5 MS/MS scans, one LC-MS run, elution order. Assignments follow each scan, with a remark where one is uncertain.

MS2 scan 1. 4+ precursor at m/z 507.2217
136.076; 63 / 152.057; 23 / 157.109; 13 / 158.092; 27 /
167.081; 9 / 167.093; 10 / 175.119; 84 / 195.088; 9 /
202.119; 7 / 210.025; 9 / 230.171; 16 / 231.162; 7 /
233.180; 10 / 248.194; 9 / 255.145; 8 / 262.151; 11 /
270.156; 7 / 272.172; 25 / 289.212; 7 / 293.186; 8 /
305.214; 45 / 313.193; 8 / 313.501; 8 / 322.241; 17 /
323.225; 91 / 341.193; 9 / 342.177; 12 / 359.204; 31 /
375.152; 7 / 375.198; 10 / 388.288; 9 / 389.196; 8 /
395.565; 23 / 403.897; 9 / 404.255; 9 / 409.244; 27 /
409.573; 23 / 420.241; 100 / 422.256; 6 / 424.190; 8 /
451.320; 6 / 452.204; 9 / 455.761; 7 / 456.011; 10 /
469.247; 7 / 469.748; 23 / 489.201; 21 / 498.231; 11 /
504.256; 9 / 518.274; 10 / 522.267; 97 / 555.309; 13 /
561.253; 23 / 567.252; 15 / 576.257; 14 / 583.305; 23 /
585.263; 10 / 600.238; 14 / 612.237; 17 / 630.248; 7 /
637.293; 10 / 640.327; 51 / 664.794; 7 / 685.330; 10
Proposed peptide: [+304.2071]-DYGHSS[+79.9663]SRDDYPSR
Estimated confidence: low
Other contenders: [+304.2071]-DYGHS[+79.9663]SSRDDYPSR, low; [+304.2071]-DYGHSSS[+79.9663]RDDYPSR, very low
Peak assignments (top candidate):
136.076; 63 "Imm-Y" / 152.057; 23 "?" / 157.109; 13 "y1-18" / 158.092; 27 "y1-17" /
167.081; 9 "?" / 167.093; 10 "GH-28 internal" / 175.119; 84 "y1" / 195.088; 9 "GH internal" /
202.119; 7 "?" / 210.025; 9 "?" / 230.171; 16 "?" / 231.162; 7 "?" /
233.180; 10 "?" / 248.194; 9 "?" / 255.145; 8 "?" / 262.151; 11 "y2" /
270.156; 7 "?" / 272.172; 25 "?" / 289.212; 7 "?" / 293.186; 8 "?" /
305.214; 45 "whole tag" / 313.193; 8 "?" / 313.501; 8 "?" / 322.241; 17 "?" /
323.225; 91 "?" / 341.193; 9 "y3-18" / 342.177; 12 "y3-17" / 359.204; 31 "y3" /
375.152; 7 "?" / 375.198; 10 "?" / 388.288; 9 "?" / 389.196; 8 "b4^2+" /
395.565; 23 "?" / 403.897; 9 "?" / 404.255; 9 "?" / 409.244; 27 "?" /
409.573; 23 "?" / 420.241; 100 "b1" / 422.256; 6 "?" / 424.190; 8 "?" /
451.320; 6 "?" / 452.204; 9 "?" / 455.761; 7 "?" / 456.011; 10 "?" /
469.247; 7 "?" / 469.748; 23 "?" / 489.201; 21 "?" / 498.231; 11 "y8^2+" /
504.256; 9 "y4-18" / 518.274; 10 "?" / 522.267; 97 "y4" / 555.309; 13 "a2" /
561.253; 23 "?" / 567.252; 15 "?" / 576.257; 14 "y10-98^2+" / 583.305; 23 "b2" /
585.263; 10 "?" / 600.238; 14 "?" / 612.237; 17 "?" / 630.248; 7 "?" /
637.293; 10 "y5" / 640.327; 51 "b3" / 664.794; 7 "?" / 685.330; 10 "?"

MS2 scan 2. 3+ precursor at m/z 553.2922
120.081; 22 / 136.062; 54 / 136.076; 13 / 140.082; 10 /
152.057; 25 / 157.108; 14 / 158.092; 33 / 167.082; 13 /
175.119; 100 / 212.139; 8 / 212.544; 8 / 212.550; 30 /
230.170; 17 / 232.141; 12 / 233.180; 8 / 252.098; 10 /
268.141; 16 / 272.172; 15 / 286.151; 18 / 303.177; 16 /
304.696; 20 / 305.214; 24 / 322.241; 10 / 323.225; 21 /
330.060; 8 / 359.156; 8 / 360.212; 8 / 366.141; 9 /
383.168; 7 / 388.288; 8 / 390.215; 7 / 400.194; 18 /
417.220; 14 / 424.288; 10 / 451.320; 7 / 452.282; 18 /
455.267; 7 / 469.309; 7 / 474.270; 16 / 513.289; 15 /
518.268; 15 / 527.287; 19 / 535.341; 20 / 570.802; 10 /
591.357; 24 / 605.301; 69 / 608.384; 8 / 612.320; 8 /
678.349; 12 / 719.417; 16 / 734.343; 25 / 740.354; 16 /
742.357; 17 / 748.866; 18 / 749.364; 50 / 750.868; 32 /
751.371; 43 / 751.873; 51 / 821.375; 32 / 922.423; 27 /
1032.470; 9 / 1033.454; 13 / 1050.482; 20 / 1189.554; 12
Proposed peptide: [+304.2071]-FRQTSESTNQR
Estimated confidence: high
Peak assignments:
120.081; 22 "Imm-F" / 136.062; 54 "?" / 136.076; 13 "?" / 140.082; 10 "?" /
152.057; 25 "?" / 157.108; 14 "y1-18" / 158.092; 33 "y1-17" / 167.082; 13 "?" /
175.119; 100 "y1" / 212.139; 8 "?" / 212.544; 8 "?" / 212.550; 30 "?" /
230.170; 17 "?" / 232.141; 12 "?" / 233.180; 8 "?" / 252.098; 10 "?" /
268.141; 16 "?" / 272.172; 15 "?" / 286.151; 18 "y2-17" / 303.177; 16 "y2" /
304.696; 20 "b2^2+" / 305.214; 24 "whole tag" / 322.241; 10 "?" / 323.225; 21 "?" /
330.060; 8 "?" / 359.156; 8 "?" / 360.212; 8 "b3-17^2+" / 366.141; 9 "?" /
383.168; 7 "?" / 388.288; 8 "?" / 390.215; 7 "?" / 400.194; 18 "y3-17" /
417.220; 14 "y3" / 424.288; 10 "a1" / 451.320; 7 "?" / 452.282; 18 "b1" /
455.267; 7 "?" / 469.309; 7 "?" / 474.270; 16 "?" / 513.289; 15 "?" /
518.268; 15 "y4" / 527.287; 19 "b6^2+" / 535.341; 20 "?" / 570.802; 10 "b7^2+" /
591.357; 24 "b2-17" / 605.301; 69 "y5" / 608.384; 8 "b2" / 612.320; 8 "b8-18^2+" /
678.349; 12 "b9^2+" / 719.417; 16 "b3-17" / 734.343; 25 "y6" / 740.354; 16 "?" /
742.357; 17 "?" / 748.866; 18 "?" / 749.364; 50 "?" / 750.868; 32 "?" /
751.371; 43 "?" / 751.873; 51 "?" / 821.375; 32 "y7" / 922.423; 27 "y8" /
1032.470; 9 "y9-18" / 1033.454; 13 "y9-17" / 1050.482; 20 "y9" / 1189.554; 12 "y10-17"

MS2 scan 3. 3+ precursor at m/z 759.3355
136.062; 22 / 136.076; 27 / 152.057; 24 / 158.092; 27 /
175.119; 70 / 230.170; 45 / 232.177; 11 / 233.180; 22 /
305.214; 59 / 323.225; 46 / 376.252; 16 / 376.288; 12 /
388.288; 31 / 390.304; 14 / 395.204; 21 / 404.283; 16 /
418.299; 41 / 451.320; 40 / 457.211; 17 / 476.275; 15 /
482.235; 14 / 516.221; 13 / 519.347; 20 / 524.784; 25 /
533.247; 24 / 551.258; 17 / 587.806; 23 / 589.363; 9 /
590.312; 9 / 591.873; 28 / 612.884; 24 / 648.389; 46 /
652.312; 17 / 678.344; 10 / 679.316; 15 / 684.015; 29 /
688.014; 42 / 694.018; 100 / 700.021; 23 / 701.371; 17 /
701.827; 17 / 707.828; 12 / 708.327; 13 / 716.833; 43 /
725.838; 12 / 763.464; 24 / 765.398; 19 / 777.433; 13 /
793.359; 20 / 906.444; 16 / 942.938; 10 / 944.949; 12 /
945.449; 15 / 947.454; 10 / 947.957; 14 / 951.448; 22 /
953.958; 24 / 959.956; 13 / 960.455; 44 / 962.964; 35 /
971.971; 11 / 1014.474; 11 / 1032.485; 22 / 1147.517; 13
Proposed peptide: [+304.2071]-LTEERDGS[+79.9663]LNQS[+79.9663]SGYR
Estimated confidence: fairly high
Other contenders: [+304.2071]-LTEERDGS[+79.9663]LNQSS[+79.9663]GYR, very low
Peak assignments (top candidate):
136.062; 22 "?" / 136.076; 27 "Imm-Y" / 152.057; 24 "?" / 158.092; 27 "y1-17" /
175.119; 70 "y1" / 230.170; 45 "?" / 232.177; 11 "?" / 233.180; 22 "?" /
305.214; 59 "whole tag" / 323.225; 46 "?" / 376.252; 16 "?" / 376.288; 12 "?" /
388.288; 31 "?" / 390.304; 14 "a1" / 395.204; 21 "y3" / 404.283; 16 "?" /
418.299; 41 "b1" / 451.320; 40 "?" / 457.211; 17 "?" / 476.275; 15 "?" /
482.235; 14 "y4" / 516.221; 13 "?" / 519.347; 20 "b2" / 524.784; 25 "b6^2+" /
533.247; 24 "?" / 551.258; 17 "y5-98" / 587.806; 23 "b8-98^2+" / 589.363; 9 "?" /
590.312; 9 "?" / 591.873; 28 "?" / 612.884; 24 "?" / 648.389; 46 "b3" /
652.312; 17 "?" / 678.344; 10 "?" / 679.316; 15 "y6-98" / 684.015; 29 "?" /
688.014; 42 "?" / 694.018; 100 "?" / 700.021; 23 "?" / 701.371; 17 "b10-98^2+" /
701.827; 17 "?" / 707.828; 12 "?" / 708.327; 13 "?" / 716.833; 43 "?" /
725.838; 12 "?" / 763.464; 24 "?" / 765.398; 19 "b11-98^2+" / 777.433; 13 "b4" /
793.359; 20 "y7-98" / 906.444; 16 "y8-98" / 942.938; 10 "?" / 944.949; 12 "?" /
945.449; 15 "?" / 947.454; 10 "?" / 947.957; 14 "?" / 951.448; 22 "?" /
953.958; 24 "?" / 959.956; 13 "?" / 960.455; 44 "?" / 962.964; 35 "?" /
971.971; 11 "?" / 1014.474; 11 "?" / 1032.485; 22 "?" / 1147.517; 13 "?"

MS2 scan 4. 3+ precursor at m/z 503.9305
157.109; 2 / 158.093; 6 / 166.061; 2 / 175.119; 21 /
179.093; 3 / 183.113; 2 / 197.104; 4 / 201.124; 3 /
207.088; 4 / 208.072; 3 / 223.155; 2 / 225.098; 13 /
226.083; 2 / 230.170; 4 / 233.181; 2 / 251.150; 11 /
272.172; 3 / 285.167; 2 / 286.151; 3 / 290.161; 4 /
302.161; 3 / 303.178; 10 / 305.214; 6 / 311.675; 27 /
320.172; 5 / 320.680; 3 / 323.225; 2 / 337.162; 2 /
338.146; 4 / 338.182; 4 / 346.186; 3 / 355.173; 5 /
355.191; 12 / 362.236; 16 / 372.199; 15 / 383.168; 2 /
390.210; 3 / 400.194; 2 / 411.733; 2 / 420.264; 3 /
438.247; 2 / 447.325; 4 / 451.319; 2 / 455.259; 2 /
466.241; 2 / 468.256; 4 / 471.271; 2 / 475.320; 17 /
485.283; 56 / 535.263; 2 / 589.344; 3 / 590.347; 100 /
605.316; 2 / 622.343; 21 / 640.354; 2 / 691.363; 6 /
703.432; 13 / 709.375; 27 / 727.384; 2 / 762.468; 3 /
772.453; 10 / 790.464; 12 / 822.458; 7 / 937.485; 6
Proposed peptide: [+304.2071]-GLDISHIS[+79.9663]QR
Estimated confidence: fairly high
Peak assignments:
157.109; 2 "y1-18" / 158.093; 6 "y1-17" / 166.061; 2 "?" / 175.119; 21 "y1" /
179.093; 3 "?" / 183.113; 2 "IS-18 internal" / 197.104; 4 "SH-28 internal" / 201.124; 3 "IS internal" /
207.088; 4 "SH-18 internal" / 208.072; 3 "?" / 223.155; 2 "HI-28 internal" / 225.098; 13 "SH internal" /
226.083; 2 "?" / 230.170; 4 "?" / 233.181; 2 "?" / 251.150; 11 "HI internal" /
272.172; 3 "?" / 285.167; 2 "y2-18" / 286.151; 3 "y2-17" / 290.161; 4 "?" /
302.161; 3 "?" / 303.178; 10 "y2" / 305.214; 6 "whole tag" / 311.675; 27 "y5-98^2+" /
320.172; 5 "ISH-18 internal" / 320.680; 3 "?" / 323.225; 2 "?" / 337.162; 2 "?" /
338.146; 4 "?" / 338.182; 4 "ISH internal" / 346.186; 3 "?" / 355.173; 5 "?" /
355.191; 12 "y6-98^2+" / 362.236; 16 "b1" / 372.199; 15 "y3-98" / 383.168; 2 "?" /
390.210; 3 "?" / 400.194; 2 "?" / 411.733; 2 "y7-98^2+" / 420.264; 3 "?" /
438.247; 2 "?" / 447.325; 4 "a2" / 451.319; 2 "?" / 455.259; 2 "b6-18^2+" /
466.241; 2 "?" / 468.256; 4 "?" / 471.271; 2 "parent-98^3+" / 475.320; 17 "b2" /
485.283; 56 "y4-98" / 535.263; 2 "?" / 589.344; 3 "?" / 590.347; 100 "b3" /
605.316; 2 "?" / 622.343; 21 "y5-98" / 640.354; 2 "?" / 691.363; 6 "?" /
703.432; 13 "b4" / 709.375; 27 "y6-98" / 727.384; 2 "?" / 762.468; 3 "a5" /
772.453; 10 "b5-18" / 790.464; 12 "b5" / 822.458; 7 "y7-98" / 937.485; 6 "y8-98"

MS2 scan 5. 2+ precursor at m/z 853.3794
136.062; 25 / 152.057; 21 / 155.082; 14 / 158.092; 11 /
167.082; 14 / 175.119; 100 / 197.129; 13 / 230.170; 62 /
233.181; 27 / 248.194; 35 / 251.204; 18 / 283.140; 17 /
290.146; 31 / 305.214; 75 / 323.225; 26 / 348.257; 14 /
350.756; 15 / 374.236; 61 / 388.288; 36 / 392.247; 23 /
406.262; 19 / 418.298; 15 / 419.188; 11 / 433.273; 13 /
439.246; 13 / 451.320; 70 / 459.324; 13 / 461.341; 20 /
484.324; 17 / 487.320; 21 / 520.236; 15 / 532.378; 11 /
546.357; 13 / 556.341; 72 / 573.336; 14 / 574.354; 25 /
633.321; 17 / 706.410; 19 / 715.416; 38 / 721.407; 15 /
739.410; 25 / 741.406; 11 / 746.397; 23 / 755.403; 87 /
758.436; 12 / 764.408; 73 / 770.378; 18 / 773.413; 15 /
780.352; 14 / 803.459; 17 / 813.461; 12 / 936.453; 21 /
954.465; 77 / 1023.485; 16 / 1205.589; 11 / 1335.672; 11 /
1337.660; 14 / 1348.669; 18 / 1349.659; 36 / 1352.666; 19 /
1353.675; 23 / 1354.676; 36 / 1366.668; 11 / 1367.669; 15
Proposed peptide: [+304.2071]-S[+79.9663]LSPS[+79.9663]HLTEDR
Estimated confidence: low
Other contenders: [+304.2071]-S[+79.9663]LS[+79.9663]PSHLTEDR, low; [+304.2071]-SLS[+79.9663]PS[+79.9663]HLTEDR, very low
Peak assignments (top candidate):
136.062; 25 "?" / 152.057; 21 "?" / 155.082; 14 "?" / 158.092; 11 "y1-17" /
167.082; 14 "?" / 175.119; 100 "y1" / 197.129; 13 "?" / 230.170; 62 "?" /
233.181; 27 "?" / 248.194; 35 "?" / 251.204; 18 "?" / 283.140; 17 "?" /
290.146; 31 "y2" / 305.214; 75 "whole tag" / 323.225; 26 "?" / 348.257; 14 "?" /
350.756; 15 "?" / 374.236; 61 "?" / 388.288; 36 "?" / 392.247; 23 "?" /
406.262; 19 "?" / 418.298; 15 "?" / 419.188; 11 "y3" / 433.273; 13 "?" /
439.246; 13 "?" / 451.320; 70 "?" / 459.324; 13 "?" / 461.341; 20 "?" /
484.324; 17 "?" / 487.320; 21 "b2-98" / 520.236; 15 "y4" / 532.378; 11 "?" /
546.357; 13 "?" / 556.341; 72 "?" / 573.336; 14 "?" / 574.354; 25 "b3-98" /
633.321; 17 "y5" / 706.410; 19 "?" / 715.416; 38 "?" / 721.407; 15 "?" /
739.410; 25 "?" / 741.406; 11 "?" / 746.397; 23 "?" / 755.403; 87 "?" /
758.436; 12 "?" / 764.408; 73 "?" / 770.378; 18 "y6" / 773.413; 15 "?" /
780.352; 14 "?" / 803.459; 17 "?" / 813.461; 12 "?" / 936.453; 21 "y8-98" /
954.465; 77 "?" / 1023.485; 16 "y9-98" / 1205.589; 11 "?" / 1335.672; 11 "?" /
1337.660; 14 "?" / 1348.669; 18 "?" / 1349.659; 36 "?" / 1352.666; 19 "?" /
1353.675; 23 "?" / 1354.676; 36 "?" / 1366.668; 11 "?" / 1367.669; 15 "?"

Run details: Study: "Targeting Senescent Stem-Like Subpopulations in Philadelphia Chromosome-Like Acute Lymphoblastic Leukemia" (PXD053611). The sample derives from Mus musculus. Cells were lysed, digested, desalted and labelled with TMT16, then pooled. The pool was separated by high-pH HPLC into 40 fractions concatenated to 20. Phosphopeptides were enriched with TiO2 and analysed on a Q Exactive HF. Sample details: run type: fraction series; material: leukemia cells from xenograft; health: CRLF2-rearranged Ph-like B-cell acute lymphoblastic leukemia; treatment: ruxolitinib in vivo; extract: TiO2 phosphopeptide enrichment; mixed channels: ruxolitinib 0, 3, 7, 28, 56 days in two xenograft models; fraction: 14. Digest: trypsin. Note that the data were acquired on Q Exactive HF with HCD fragmentation.